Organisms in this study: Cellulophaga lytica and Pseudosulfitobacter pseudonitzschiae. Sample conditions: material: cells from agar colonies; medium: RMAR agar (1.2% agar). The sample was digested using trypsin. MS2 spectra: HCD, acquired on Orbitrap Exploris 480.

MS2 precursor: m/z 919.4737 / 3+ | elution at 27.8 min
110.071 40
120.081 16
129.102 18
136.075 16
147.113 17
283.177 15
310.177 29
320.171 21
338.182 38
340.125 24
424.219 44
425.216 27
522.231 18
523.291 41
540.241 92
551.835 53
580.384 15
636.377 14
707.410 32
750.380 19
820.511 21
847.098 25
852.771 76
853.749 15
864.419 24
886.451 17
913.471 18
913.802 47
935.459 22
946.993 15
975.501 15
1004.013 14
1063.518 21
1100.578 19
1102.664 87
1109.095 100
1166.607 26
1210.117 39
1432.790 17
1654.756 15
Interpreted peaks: 147.113 (y1 +K), 310.177 (y2 +Y), 424.219 (y3 +N), 523.291 (y4 +V), 636.377 (y5 +I), 707.410 (y6 +A), 1102.664 (y10), 551.835 (y10 2+), 1432.790 (y13 +SNE), 946.993 (y17 2+), 1004.013 (y18 2+ +N), 1109.095 (y20 2+ +PL), 1166.607 (y21 2+ +D), 1210.117 (y22 2+ +S), 852.771 (y23 3+ +H), 886.451 (y24 3+ +T), 338.182 (b3 +VTH), 425.216 (b4 +S), 540.241 (b5 +D), 750.380 (b7 +PL), 864.419 (b8 +N), 935.459 (b9 +A), 1063.518 (b10 +Q), 1654.756 (b15), 129.102 (y1-H2O), 1100.578 (y20-NH3 2+), 320.171 (b3-H2O), 522.231 (b5-H2O), 913.471 (p-H2O 3+), 913.802 (p-NH3 3+), 283.177 (internal PGK), 340.125 (internal HSD), 580.384 (internal PGKIAI), 110.071 (imm. H), 120.081 (imm. F), 136.075 (imm. Y)
Putative peptide: VTHSDPLNAQNFSNEPGKIAIVNYK, 0.99
Modifications: none; Formula: C122H190N34O39; Precursor error: +2.3 ppm; From protein: Carbohydrate binding family 6 (Celly_3114, F0RDX6); Position in protein: 1008-1032; Taxon: Cellulophaga lytica; Order not fixed by the main ion series: P6-L7, N11-F12, S13-E15, P16-I19